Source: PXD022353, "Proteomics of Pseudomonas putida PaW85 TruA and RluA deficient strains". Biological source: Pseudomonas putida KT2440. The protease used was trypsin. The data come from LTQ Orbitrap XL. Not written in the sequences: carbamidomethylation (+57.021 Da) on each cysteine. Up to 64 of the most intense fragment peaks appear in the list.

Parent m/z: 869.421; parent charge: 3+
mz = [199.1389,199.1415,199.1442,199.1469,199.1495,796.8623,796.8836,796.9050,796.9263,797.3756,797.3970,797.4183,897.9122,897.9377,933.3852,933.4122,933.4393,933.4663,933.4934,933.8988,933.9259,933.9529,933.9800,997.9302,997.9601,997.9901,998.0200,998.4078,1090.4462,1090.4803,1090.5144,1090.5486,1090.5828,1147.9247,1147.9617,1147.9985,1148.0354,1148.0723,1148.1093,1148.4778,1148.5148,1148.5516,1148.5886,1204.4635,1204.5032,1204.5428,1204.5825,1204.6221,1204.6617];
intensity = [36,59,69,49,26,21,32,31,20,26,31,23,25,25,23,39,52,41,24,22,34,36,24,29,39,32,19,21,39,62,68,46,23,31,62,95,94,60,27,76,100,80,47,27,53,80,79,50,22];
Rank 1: VVIDGQEASDERLCEAFAAVEAAR
Probability: 90%
PTMs: only the fixed ones
Molecular formula: C109H176N32O40S
Share of listed intensity explained: 22%
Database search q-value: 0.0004
From protein: Dihydrofolate synthase/folylpolyglutamate synthase (folC, Q88LD8)
Taxon: Pseudomonas putida
Fragment ions: y21++ (1148.0354); y22++ (1204.5428); b2 (199.1442); y20++ (1090.5144); y17++ (933.4393); y18++ (997.9601); y14++ (796.9050); y16++ (897.9377)